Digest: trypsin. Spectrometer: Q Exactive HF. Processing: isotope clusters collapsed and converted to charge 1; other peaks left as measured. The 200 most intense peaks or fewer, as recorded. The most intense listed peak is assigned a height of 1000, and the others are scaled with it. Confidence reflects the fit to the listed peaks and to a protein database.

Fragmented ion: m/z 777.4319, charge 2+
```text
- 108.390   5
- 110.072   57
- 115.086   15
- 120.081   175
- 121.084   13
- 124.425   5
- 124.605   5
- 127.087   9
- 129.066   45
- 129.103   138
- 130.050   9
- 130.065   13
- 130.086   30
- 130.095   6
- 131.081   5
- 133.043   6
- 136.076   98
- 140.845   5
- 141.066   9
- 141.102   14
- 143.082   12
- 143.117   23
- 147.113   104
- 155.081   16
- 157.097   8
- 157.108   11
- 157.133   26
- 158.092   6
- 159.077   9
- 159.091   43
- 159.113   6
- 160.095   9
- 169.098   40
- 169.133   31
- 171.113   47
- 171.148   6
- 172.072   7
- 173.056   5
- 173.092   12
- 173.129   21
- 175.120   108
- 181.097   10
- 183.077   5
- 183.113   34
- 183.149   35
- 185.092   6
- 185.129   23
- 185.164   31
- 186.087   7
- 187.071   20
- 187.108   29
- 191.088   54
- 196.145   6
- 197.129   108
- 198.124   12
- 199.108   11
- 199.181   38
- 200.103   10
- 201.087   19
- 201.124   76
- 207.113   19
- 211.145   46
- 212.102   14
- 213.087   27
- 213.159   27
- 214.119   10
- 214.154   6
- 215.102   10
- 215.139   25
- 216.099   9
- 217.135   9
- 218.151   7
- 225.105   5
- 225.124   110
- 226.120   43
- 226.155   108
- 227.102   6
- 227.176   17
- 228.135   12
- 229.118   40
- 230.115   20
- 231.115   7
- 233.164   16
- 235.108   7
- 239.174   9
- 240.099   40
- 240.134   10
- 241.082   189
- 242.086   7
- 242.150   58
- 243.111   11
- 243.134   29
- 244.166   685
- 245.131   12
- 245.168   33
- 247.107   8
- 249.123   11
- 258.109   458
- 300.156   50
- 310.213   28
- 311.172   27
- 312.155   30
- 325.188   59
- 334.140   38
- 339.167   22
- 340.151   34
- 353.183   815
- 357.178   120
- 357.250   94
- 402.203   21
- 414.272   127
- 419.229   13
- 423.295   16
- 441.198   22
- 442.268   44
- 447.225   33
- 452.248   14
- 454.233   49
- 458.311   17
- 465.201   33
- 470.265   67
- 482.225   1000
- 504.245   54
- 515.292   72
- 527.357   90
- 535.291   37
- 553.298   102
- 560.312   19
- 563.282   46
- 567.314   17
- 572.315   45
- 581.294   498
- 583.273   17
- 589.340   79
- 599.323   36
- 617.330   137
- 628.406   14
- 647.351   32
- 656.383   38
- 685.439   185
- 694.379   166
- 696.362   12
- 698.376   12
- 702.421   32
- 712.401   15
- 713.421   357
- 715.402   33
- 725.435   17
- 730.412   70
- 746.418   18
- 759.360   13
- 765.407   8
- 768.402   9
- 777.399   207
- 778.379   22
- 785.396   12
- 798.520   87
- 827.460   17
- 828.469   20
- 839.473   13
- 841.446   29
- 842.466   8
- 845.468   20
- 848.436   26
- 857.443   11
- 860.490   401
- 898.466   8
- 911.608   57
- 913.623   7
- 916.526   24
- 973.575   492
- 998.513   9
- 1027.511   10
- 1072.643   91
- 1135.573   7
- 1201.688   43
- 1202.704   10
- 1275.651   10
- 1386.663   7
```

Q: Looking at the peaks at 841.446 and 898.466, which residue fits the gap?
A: The spacing of 57.020 matches glycine (G), whose residue mass is 57.021.

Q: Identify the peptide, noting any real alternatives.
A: [Gln->pyro-Glu]-QLQEVLFGELGLPK
Estimated probability: 99%
Other possibilities: n/a

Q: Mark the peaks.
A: 482.225 [b4], 353.183 [b3], 244.166 [y2], 581.294 [b5], 973.575 [y9], 258.109 [internal-QE], 860.490 [y8], 713.421 [y7], 120.081 [imm F], 694.379 [b6], 129.103 [y1-H2O], 414.272 [y4], 357.178 [internal-QEV], 225.124 [b2], 197.129 [a2], 226.155 [y2-H2O], 147.113 [y1], 553.298 [a5], 357.250 [y3], 1072.643 [y10], 527.357 [y5], 201.124 [internal-EV-CO], 470.265 [internal-LQEV], 325.188 [a3], 242.150 [internal-LQ], 300.156 [internal-GEL], 454.233 [a4], 171.113 [internal-LG], 563.282 [b5-H2O], 211.145 [internal-LP], 1201.688 [y11], 240.099 [internal-QE-H2O], 229.118 [internal-EV], 334.140 [internal-FGE], 183.149 [internal-LP-CO], 447.225 [internal-LFGE], 465.201 [b4-NH3], 245.168 [y2 13C], 185.164 [internal-VL-CO], 130.086 [y1-NH3], 841.446 [b7], 243.134 [internal-EL], 213.159 [internal-VL], 215.139 [internal-EL-CO], 143.117 [internal-LG-CO], 339.167 [internal-QEV-H2O], 230.115 [internal-QE-CO], 187.071 [internal-GE], 207.113 [b2-H2O], 121.084 [imm F 13C], 1027.511 [b9], 159.077 [internal-GE-CO], 898.466 [b8], 214.154 [internal-LQ-CO]

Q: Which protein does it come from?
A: DNA polymerase I (polA2, A0ABY3Z8J2), residues 568 to 581.

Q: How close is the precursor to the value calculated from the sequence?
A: Theoretical m/z 777.4323; mass error -0.5 ppm.

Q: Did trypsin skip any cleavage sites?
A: Missed sites: 0.

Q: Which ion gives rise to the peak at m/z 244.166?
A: Assignment for m/z 244.166: y2, i.e. the last 2 residues (PK), charge 1+.